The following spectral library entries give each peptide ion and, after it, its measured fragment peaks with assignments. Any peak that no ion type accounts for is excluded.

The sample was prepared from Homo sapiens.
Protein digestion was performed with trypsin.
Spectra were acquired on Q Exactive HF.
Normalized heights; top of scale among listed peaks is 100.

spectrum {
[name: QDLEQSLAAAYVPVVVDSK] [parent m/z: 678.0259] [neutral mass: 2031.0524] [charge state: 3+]
143.081|6 [internal AA]
147.112|10 [y1]
169.134|24 [internal VP-CO]
185.128|7 [internal LA]
197.129|43 [internal VP]
201.122|9 [internal SL]
207.112|7 [internal AY-CO]
215.138|7 [internal LE-CO]
216.134|5 [y2-H2O]
229.119|5 [internal DL]
234.144|25 [y2]
235.108|11 [internal AY]
243.132|16 [internal LE]
244.095|7 [b2]
296.194|32 [internal VPV]
349.171|15 [y3]
357.177|5 [b3]
372.221|11 [y7^2]
448.240|25 [y4]
547.315|24 [y5]
614.283|7 [b5]
646.373|8 [y6]
683.302|11 [b6-H2O]
701.307|13 [b6]
743.423|100 [y7]
796.394|7 [b7-H2O]
814.400|12 [b7]
842.497|15 [y8]
867.421|7 [b8-H2O]
868.409|5 [b8-NH3]
885.438|12 [b8]
938.469|6 [b9-H2O]
1005.555|9 [y9]
1027.504|7 [b10]
}
P(correct): 99%

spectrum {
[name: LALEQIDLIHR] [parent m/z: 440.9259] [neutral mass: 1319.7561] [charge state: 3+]
157.133|100 [a2]
175.120|63 [y1]
185.129|68 [b2]
215.138|31 [internal LE-CO]
240.097|24 [internal EQ-H2O]
243.136|19 [internal LE]
258.109|14 [internal EQ]
295.152|10 [y2-NH3]
298.213|6 [b3]
312.178|41 [y2]
314.170|7 [internal ALE]
342.204|5 [internal IDL]
353.183|7 [internal LEQ-H2O]
371.191|16 [internal LEQ]
425.259|35 [y3]
427.251|7 [b4]
438.758|18 [y7-H2O^2]
439.249|21 [y7-NH3^2]
503.282|10 [y8-H2O^2]
538.343|50 [y4]
636.350|5 [y5-NH3]
653.381|80 [y5]
766.466|49 [y6]
877.490|11 [y7-NH3]
894.505|34 [y7]
1005.556|7 [y8-H2O]
1023.557|20 [y8]
}
P(correct): 99%

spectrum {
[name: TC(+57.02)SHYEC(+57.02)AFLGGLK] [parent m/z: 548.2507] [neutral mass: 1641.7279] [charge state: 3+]
147.112|100 [y1]
228.133|30 [internal LGG]
260.196|25 [y2]
262.085|23 [b2]
317.217|20 [y3]
374.242|91 [y4]
385.128|13 [internal C(+57.02)SH]
388.163|22 [internal SHY]
458.182|20 [a4]
486.172|16 [b4]
487.324|87 [y5]
634.396|56 [y6]
647.823|15 [y11^2]
649.241|17 [b5]
705.433|27 [y7]
778.280|34 [b6]
865.451|23 [y8]
1009.332|15 [b8]
1157.568|24 [y10]
}
P(correct): 99%